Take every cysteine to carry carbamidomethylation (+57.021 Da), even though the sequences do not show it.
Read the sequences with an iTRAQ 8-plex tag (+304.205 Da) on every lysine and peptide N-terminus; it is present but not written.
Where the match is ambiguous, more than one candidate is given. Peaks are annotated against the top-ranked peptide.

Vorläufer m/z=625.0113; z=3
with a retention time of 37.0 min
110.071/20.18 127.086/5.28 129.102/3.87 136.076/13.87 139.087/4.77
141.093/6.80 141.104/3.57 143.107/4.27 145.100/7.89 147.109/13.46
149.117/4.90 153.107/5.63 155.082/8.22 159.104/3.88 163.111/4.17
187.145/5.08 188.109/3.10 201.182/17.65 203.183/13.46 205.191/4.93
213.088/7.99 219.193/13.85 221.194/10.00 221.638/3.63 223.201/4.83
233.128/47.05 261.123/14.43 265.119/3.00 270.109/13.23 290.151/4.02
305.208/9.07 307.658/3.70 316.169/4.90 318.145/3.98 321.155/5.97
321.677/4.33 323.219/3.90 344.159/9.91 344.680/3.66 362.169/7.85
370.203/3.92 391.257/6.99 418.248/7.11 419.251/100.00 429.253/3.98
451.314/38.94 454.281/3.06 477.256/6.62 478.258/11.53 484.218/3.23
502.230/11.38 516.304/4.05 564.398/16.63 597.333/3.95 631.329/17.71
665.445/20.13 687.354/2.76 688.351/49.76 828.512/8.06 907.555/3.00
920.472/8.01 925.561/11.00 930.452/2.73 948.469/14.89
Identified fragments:
127.086	GP-CO internal
136.076	imm Y
155.082	GP internal
233.128	PY-CO internal
261.123	PY internal
265.119	YT internal
270.109	PN[Deamidated]G internal
305.208	intact tag
318.145	GPY internal
344.159	PYT-H2O internal
362.169	PYT internal
391.257	a1
419.251	b1
451.314	y1
454.281	y5-H2O^2
516.304	b2
564.398	y2
631.329	b3
665.445	y3
688.351	b4
828.512	y4
907.555	y5-H2O
920.472	a6
925.561	y5
930.452	b6-H2O
948.469	b6
What it could be:
* NPN[Deamidated]GPYPYTLK, almost certain, 99%
PTMs: deamidation on N3 | Elemental formula: C73[13C]14H133N19[15N]2O24 | Intensity explained: 64% | Bond coverage: 9 of 10 | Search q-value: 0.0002 | Observed mass: 1872.012 Da

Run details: The sample comes from Capra hircus. Recorded for this sample: strain: Anhui white goat; material: ovary; itraq mix: prepubertal and pubertal ovaries. The digesting enzyme was trypsin. Measurements were performed with Q Exactive HF as the instrument.